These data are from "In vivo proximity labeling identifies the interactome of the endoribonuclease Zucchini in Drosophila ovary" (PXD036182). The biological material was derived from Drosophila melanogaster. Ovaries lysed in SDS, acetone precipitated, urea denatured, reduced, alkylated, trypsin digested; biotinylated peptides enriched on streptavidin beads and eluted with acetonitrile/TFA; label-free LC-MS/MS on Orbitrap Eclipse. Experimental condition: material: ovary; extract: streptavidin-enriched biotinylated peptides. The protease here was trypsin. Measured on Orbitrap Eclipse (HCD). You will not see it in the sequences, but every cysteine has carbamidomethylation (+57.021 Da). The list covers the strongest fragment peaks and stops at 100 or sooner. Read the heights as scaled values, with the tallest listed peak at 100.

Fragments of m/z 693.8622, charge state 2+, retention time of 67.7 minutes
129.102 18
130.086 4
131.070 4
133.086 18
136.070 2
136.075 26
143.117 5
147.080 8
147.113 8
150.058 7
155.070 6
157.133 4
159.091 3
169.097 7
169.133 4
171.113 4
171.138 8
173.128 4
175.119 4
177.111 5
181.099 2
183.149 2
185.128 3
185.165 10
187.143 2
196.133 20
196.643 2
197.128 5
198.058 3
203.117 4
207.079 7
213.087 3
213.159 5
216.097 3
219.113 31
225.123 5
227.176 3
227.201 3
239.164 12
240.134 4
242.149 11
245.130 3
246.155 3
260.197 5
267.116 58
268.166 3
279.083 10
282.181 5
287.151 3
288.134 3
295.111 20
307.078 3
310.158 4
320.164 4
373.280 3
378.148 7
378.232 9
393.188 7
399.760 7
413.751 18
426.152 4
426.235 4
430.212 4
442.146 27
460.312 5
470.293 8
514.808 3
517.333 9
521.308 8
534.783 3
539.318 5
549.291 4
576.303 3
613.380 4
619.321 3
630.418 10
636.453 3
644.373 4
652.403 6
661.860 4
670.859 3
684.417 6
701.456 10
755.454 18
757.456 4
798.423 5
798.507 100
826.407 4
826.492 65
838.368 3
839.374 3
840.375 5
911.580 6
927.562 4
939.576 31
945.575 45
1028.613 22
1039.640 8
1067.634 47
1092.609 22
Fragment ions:
y8: 798.507
a2: 267.116
y9: 945.575
b3: 442.146
Y immonium: 136.075
y10: 1092.609
y10-CH4SO: 1028.613
b2: 295.111
y1-H2O: 129.102
internal ALG: 242.149
y6: 630.418
y7: 701.456
y5: 517.333
y1: 147.113
b3-CH4SO: 378.148
y8^2: 399.760
internal PAL: 282.181
y4: 460.312
internal PALGSL: 539.318
y2: 260.197
internal PALGS: 426.235
internal MM(+15.99)F: 426.152
prec-CH4SO^2: 661.860
y1-NH3: 130.086
y9-H2O: 927.562
y3: 373.280
Likeliest peptide: YMM(+15.99)FPALGSLLK
Reliability: confident, 99%
Other candidates: n/a
Mods: oxidation on M3 | Molecular formula: C65H103N13O16S2 | Mass error: +0.8 ppm | Matched intensity: 44% | Bonds covered: 10 of 11 | Termini: one end was not made by the enzyme | Residues the ladder does not order: Y1-M2